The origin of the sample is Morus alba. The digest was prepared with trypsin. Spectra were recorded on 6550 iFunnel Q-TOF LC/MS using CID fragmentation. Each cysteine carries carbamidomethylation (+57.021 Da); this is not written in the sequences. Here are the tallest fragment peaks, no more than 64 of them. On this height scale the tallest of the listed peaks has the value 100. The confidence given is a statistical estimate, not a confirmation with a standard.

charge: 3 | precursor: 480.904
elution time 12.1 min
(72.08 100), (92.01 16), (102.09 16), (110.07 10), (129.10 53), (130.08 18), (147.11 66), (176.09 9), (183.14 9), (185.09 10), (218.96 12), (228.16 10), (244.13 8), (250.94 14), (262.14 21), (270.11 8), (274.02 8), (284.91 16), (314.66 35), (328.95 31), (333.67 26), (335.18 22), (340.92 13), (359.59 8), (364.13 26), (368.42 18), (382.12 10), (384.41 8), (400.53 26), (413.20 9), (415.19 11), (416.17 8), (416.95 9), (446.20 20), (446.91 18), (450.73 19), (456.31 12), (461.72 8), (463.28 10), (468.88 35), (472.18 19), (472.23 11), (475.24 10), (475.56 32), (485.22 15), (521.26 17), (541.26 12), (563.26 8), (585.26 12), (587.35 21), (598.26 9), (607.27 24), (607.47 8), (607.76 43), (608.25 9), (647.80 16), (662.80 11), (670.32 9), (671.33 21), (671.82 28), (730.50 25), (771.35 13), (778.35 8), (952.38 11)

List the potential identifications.
VKDEHGDGELVDK
Confidence: 0.99
Could also be: none in contention

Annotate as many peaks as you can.
immonium V	72.08
immonium H	110.07
y1-H2O	129.10
y1	147.11
y2-H2O	244.13
y2	262.14
b6^2	333.67
b4	472.23
y11-H2O^2	598.26
y11^2	607.27
b12^2	647.80
y12-NH3^2	662.80
y12^2	671.33